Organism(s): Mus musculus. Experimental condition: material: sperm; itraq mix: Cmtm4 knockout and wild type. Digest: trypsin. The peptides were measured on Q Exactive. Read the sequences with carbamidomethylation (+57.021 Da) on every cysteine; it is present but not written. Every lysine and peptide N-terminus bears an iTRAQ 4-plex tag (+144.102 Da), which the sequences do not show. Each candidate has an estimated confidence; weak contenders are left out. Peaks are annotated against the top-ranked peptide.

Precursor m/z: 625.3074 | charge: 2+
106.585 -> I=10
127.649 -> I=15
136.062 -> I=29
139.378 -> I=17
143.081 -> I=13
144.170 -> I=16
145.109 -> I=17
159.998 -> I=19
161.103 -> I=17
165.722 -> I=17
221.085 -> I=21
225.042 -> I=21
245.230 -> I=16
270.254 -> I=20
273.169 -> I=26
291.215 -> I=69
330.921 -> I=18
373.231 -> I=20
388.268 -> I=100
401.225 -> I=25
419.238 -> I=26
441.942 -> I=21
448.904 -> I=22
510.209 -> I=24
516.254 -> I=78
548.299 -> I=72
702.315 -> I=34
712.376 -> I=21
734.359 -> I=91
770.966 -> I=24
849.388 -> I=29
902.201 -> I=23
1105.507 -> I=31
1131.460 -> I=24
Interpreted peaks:
- y1, 291.215
- y2, 388.268
- y3, 548.299
- y5, 734.359
- y6, 849.388
- b2, 273.169
- b3, 401.225
- b4, 516.254
- b6, 702.315
- a3, 373.231
- tag ion, 145.109
Best match: GAQN(deam)ADCPK - 0.99
Matched intensity: 55%; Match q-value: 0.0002; Protein: Isoaspartyl peptidase/L-asparaginase (Asrgl1, Q8C0M9); Location: 173-181; Stretches of unproven order: G1-A2, A5-D6